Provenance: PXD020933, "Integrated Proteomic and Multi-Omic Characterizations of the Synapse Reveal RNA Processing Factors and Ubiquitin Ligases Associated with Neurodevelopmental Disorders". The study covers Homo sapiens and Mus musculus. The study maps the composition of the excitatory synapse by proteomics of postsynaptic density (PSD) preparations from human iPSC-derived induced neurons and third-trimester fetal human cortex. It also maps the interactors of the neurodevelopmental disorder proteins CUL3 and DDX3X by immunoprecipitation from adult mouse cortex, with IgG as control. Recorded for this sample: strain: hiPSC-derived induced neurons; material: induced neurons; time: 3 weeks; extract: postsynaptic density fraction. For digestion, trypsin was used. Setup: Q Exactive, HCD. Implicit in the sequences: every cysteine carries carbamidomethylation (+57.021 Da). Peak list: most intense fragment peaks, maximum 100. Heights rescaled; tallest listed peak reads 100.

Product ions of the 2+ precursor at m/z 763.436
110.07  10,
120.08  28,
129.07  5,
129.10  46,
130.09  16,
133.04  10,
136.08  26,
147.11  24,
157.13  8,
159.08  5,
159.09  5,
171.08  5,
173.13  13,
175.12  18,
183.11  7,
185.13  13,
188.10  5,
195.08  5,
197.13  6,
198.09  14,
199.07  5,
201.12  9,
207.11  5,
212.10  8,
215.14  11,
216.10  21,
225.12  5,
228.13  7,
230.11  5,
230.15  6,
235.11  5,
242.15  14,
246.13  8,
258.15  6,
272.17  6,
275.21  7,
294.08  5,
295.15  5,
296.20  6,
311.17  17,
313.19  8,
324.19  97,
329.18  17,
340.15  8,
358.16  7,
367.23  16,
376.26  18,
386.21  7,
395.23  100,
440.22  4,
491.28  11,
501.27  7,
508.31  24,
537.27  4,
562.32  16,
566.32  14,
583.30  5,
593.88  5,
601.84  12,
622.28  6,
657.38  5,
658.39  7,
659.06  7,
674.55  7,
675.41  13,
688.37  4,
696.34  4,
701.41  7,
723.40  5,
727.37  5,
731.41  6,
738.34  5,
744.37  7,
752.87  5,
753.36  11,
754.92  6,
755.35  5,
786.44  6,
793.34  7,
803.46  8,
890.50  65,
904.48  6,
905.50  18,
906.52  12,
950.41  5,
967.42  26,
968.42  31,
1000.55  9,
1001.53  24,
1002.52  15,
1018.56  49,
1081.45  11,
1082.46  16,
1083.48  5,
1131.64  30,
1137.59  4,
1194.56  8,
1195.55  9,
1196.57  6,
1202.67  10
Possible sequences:
#1 (-17.03)-QVLALQSQLADTKK 99%
Modified residues: cyclisation to pyroglutamate on the N-terminus
Molecular formula: C67H116N18O22
Calculated mass: 1524.8512 Da
Intensity explained: 58%
Bonds covered: 11 of 13
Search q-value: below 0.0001
Neutral mass: 1524.857 Da
Stretches of unproven order: Q1-L3
Peak labels:
129.10,y1-H2O+
130.09,y1-NH3+
147.11,y1+
157.13,internal-LA-CO
183.11,a2+
185.13,internal-LA
188.10,internal-QS-CO
198.09,internal-QS-H2O
216.10,internal-QS
230.15,internal-TK
242.15,internal-LQ
275.21,y2+
296.20,a3+
311.17,internal-LQS-H2O
313.19,internal-ALQ
324.19,b3+
329.18,internal-LQS
367.23,a4+
376.26,y3+
395.23,b4+
491.28,y4+
501.27,y9-NH3++
508.31,b5+
562.32,y5+
566.32,y10++
601.84,y11++
675.41,y6+
723.40,b7+
754.92,precursor-NH3++
786.44,y7-NH3+
803.46,y7+
890.50,y8+
1001.53,y9-NH3+
1018.56,y9+
1131.64,y10+
1202.67,y11+